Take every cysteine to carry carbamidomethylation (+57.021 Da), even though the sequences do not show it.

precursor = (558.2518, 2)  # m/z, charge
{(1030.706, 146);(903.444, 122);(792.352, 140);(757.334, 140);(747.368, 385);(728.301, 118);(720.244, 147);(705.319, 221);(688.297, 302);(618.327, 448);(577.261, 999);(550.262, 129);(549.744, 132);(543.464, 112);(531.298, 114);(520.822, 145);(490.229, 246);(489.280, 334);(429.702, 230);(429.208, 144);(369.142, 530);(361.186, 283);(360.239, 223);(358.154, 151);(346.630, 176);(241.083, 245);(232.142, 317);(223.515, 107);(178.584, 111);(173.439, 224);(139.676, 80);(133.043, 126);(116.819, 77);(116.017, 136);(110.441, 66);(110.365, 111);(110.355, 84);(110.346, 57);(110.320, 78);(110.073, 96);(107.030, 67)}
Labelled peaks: y3+ +GRK = 360.239; y4+ +E = 489.280; y5+ +E = 618.327; y6+ +E = 747.368; b2+ +(-17.03)-QE = 241.083; b3+ +Q = 369.142; y7-H2O++ = 429.208; y7-NH3++ = 429.702; precursor-NH3++ = 549.744
Peptide matches:
- (-17.03)-QEQEEEGRK, 0.99
Formula: C44H70N14O20 | Monoisotopic mass: 1114.4891 Da | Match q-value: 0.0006 | Protein match: Cytosolic acyl coenzyme A thioester hydrolase (ACOT7, O00154) | Precursor neutral mass: 1114.489 Da | Residues the ladder does not order: Q1-E2, G7-K9

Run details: Species of origin: Homo sapiens. Experimental condition: strain: Huh7.5; material: hepatoma cells; treatment: transfected with eYFP-ATZ; extract: GFP-Trap pull-down of eYFP-ATZ. Digestion protease: trypsin. Ions fragmented via HCD.